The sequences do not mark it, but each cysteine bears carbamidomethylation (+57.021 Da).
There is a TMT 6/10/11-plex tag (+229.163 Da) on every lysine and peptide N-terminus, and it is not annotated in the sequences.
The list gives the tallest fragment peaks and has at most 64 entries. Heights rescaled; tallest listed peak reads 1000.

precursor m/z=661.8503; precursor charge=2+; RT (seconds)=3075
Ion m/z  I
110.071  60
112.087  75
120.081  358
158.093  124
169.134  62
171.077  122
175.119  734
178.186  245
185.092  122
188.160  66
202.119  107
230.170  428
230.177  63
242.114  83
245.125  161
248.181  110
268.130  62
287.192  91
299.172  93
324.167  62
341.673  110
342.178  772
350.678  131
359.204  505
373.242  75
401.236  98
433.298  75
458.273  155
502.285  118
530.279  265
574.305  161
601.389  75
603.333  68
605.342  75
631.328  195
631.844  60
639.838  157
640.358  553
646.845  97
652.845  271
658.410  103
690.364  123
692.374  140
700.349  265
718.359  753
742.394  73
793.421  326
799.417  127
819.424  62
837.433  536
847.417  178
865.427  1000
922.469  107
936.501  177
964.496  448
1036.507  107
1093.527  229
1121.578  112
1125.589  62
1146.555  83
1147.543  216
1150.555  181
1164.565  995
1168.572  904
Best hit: GNETSFVPSR (confident)
PTMs: only the fixed ones
Calculated mass: 1321.6829 Da
Share of listed intensity explained: 61%
Backbone bonds with an ion: 8 of 9
From protein: Myosin-11 (MYH11, P35749)
Organism: Homo sapiens
Explained peaks:
  112.087 imm. R-NH3
  120.081 imm. F
  158.093 y1-NH3
  175.119 y1
  185.092 int PS
  230.170 tag ion
  245.125 y2-NH3
  287.192 b1
  342.178 y3-NH3
  359.204 y3
  373.242 a2
  401.236 b2
  458.273 y4
  502.285 a3
  530.279 b3
  603.333 a4
  605.342 y5
  631.328 b4
  652.845 p-H2O 2+
  690.364 a5
  692.374 y6
  700.349 b5-H2O
  718.359 b5
  793.421 y7
  837.433 a6
  847.417 b6-H2O
  865.427 b6
  922.469 y8
  936.501 a7
  964.496 b7
  1036.507 y9

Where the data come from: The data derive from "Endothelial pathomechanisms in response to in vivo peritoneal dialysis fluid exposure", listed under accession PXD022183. Organism(s): Homo sapiens. Cleavage enzyme: trypsin. Mass spectrometer Q Exactive, fragmentation HCD.